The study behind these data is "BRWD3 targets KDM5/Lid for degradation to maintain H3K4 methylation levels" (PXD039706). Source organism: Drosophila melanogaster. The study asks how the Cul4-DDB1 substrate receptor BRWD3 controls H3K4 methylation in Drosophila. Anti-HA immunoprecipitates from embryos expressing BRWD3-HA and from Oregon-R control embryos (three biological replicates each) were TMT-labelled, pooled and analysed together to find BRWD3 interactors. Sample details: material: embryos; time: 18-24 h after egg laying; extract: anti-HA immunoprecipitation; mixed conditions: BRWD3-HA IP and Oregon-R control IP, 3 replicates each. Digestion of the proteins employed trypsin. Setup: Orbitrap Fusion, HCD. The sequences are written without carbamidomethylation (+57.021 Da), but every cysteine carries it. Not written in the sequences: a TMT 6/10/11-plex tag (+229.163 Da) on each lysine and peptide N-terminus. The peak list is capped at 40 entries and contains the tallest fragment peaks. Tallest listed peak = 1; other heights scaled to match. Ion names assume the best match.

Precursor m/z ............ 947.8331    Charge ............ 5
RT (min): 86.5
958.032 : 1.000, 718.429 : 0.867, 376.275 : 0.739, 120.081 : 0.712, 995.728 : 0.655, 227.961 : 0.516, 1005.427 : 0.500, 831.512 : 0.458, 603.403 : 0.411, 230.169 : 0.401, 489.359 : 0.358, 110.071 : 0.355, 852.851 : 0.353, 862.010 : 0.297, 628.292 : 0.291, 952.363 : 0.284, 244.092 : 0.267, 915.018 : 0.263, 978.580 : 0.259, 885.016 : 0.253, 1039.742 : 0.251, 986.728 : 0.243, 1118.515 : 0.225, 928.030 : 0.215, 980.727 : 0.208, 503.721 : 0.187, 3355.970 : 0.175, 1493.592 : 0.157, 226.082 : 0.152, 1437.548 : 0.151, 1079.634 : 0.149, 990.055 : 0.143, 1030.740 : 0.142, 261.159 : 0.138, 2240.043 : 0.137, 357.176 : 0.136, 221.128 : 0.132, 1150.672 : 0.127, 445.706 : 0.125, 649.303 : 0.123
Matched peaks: 958.032 [b22(3+)], 718.429 [y4], 376.275 [y1], 120.081 [immonium F], 995.728 [b23(3+)], 1005.427 [b6], 831.512 [y5], 603.403 [y3], 230.169 [cleaved tag], 489.359 [y2], 110.071 [immonium H], 852.851 [b12(2+)], 628.292 [b8(2+)], 244.092 [QD internal], 915.018 [b21(3+)], 978.580 [y6], 1118.515 [b7], 1079.634 [y7], 261.159 [FL internal], 357.176 [LNE internal], 1150.672 [y8], 445.706 [b5(2+)]
Sequence: TCHFDDIHSSCDGPQDHDDNCELMLLNEATFLDNLK, fairly high
PTMs: only the fixed ones | Elemental formula: C193[13C]8H306N52[15N]2O70S4 | Explained intensity: 70% | Bonds covered: 16 of 35 | Neutral mass: 4734.129 Da | Stretches of unproven order: T1-D5, S9-D12, G13-C21, M24-E28